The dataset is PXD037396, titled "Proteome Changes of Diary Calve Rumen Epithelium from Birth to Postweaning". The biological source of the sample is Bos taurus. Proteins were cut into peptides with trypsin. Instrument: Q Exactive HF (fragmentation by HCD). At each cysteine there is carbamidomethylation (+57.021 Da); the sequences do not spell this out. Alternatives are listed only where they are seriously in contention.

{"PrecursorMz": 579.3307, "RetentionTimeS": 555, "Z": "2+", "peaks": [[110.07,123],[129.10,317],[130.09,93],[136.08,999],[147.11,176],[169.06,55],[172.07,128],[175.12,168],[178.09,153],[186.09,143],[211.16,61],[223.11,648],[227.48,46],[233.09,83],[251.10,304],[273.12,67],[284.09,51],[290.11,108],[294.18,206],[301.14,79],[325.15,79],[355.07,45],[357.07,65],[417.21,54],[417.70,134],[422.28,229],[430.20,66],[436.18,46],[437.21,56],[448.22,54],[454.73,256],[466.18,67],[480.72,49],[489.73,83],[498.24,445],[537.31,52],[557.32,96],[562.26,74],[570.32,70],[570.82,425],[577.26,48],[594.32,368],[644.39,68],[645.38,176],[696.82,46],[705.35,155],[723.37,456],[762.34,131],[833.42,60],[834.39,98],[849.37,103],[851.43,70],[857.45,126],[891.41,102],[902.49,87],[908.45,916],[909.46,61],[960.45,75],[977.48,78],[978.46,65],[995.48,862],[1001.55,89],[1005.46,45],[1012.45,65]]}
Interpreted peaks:
m/z 175.12: y1 +R
m/z 902.49: y7
m/z 1001.55: y8 +V
m/z 644.39: b5
m/z 570.32: precursor-H2O 2+
m/z 570.82: precursor-NH3 2+
m/z 110.07: imm H
Putative peptide: RVFLQHTTR (0.90)
PTMs: none
Monoisotopic mass: 1156.6465 Da
Bonds covered: 4 of 8
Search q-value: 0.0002
Source protein: Endoplasmic reticulum metallopeptidase 1 (ERMP1, A0ABI0NKG0)